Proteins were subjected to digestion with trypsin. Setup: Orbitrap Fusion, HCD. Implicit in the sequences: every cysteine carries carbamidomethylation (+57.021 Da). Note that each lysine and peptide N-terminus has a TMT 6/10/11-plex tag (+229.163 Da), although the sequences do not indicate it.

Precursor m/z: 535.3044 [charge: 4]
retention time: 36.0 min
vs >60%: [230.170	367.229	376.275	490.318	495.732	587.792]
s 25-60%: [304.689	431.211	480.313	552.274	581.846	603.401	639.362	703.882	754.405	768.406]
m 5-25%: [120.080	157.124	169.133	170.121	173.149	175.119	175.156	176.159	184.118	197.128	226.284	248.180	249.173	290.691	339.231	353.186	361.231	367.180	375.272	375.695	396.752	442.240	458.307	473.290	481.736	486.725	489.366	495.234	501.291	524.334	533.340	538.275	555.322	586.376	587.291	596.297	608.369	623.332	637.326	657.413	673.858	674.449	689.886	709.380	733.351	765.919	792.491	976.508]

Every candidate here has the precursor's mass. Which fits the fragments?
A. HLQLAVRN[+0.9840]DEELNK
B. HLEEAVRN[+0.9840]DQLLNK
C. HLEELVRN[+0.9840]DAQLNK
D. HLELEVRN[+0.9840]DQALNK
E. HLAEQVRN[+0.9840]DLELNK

A - HLQLAVRN[+0.9840]DEELNK.

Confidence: high
Marked peaks:
b1++	184.118
tag ion	230.170
b3++	304.689
a1	339.231
b4++	361.231
b1	367.229
y1	376.275
b5++	396.752
internal AVRN[+0.9840]	442.240
y2-NH3	473.290
b2	480.313
y2	490.318
b7++	524.334
b8++	581.846
y3-NH3	586.376
y3	603.401
b3	608.369
b9++	639.362
y9++	673.858
b10++	703.882
y10++	709.380
y11++	765.919
b11++	768.406
b5	792.491
y6	976.508